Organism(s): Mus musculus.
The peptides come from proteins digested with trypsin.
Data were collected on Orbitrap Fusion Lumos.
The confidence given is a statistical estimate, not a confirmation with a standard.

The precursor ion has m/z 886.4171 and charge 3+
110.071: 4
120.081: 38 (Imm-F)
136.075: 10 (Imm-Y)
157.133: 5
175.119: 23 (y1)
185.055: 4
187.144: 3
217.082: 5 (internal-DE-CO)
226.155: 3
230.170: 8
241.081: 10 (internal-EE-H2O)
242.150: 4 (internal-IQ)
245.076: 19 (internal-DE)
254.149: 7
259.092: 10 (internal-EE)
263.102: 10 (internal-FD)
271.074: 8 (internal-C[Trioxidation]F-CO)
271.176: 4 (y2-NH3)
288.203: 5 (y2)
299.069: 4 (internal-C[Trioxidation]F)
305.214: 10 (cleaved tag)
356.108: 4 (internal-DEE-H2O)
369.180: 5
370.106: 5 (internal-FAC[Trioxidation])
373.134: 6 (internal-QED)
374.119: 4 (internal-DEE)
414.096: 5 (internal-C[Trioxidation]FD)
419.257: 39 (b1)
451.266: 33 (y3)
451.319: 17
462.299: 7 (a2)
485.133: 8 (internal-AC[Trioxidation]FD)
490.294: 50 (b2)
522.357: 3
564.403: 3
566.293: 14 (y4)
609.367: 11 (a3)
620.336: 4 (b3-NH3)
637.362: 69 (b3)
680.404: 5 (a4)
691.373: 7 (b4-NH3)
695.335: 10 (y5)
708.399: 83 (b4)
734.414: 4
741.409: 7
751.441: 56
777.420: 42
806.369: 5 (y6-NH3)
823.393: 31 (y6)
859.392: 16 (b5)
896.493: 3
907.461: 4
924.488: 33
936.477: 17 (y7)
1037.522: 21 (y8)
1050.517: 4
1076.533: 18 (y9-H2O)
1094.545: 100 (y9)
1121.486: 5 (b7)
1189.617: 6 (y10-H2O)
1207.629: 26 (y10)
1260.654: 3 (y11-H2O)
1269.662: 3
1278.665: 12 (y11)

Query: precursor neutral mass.
Taking the proton mass 1.00728 off the m/z and then multiplying by 3 gives 2656.229 Da.

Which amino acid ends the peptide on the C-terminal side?
R, arginine.

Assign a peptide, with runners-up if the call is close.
{"[TMTpro]-NAFAC[Trioxidation]FDEEAIGTIQEDYLR": "very likely, 90%"}

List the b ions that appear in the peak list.
b1, b2, b3, b4, b5 and b7.

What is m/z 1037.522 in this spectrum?
m/z: 1037.522 | Ion: y8 | Description: the last 8 residues (TIQEDYLR), charge 1+